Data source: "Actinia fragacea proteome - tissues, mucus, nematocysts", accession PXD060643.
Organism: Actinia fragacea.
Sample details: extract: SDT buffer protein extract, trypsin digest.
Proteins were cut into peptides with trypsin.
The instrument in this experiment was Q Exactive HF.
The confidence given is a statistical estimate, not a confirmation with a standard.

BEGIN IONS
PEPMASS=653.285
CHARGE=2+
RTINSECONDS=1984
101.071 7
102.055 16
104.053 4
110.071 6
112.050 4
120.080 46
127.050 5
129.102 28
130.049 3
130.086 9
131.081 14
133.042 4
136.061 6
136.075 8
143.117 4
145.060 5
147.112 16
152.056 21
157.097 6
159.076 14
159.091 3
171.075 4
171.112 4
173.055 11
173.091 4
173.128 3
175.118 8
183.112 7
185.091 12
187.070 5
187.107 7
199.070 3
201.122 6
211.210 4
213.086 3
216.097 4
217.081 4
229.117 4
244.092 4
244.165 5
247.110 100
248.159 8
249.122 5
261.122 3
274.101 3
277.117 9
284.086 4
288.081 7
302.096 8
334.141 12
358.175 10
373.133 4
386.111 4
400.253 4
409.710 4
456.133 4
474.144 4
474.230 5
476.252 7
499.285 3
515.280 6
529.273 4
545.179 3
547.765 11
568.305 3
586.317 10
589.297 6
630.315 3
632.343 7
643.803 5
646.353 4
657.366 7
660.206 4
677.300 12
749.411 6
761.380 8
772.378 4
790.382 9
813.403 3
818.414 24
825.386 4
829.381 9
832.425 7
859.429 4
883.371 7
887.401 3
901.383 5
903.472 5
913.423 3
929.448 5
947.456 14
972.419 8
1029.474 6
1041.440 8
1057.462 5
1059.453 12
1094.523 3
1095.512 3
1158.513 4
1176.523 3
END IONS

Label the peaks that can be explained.
y2	247.110
y3	334.141
y6	646.353
y7	761.380
y8	832.425
b2	173.055
b3	288.081
b5	474.144
b6	545.179
b7	660.206
b9	901.383
b10	972.419
b11	1059.453
b5-H2O	456.133
b9-H2O	883.371
b11-H2O	1041.440
a2	145.060
int DGE-H2O	284.086
int DGE	302.096
int DGEA	373.133
int KLAS	400.253
immonium E	102.055
immonium M	104.053

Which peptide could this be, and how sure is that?
  GDDGEADKLASPM 99%

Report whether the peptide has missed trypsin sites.
No cut occurred after K8, so the count is 1.

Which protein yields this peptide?
Protein/nucleic acid deglycase DJ-1-like (LOC116308103, A0A6P8J3W3, Actinia tenebrosa), residues 173 to 185.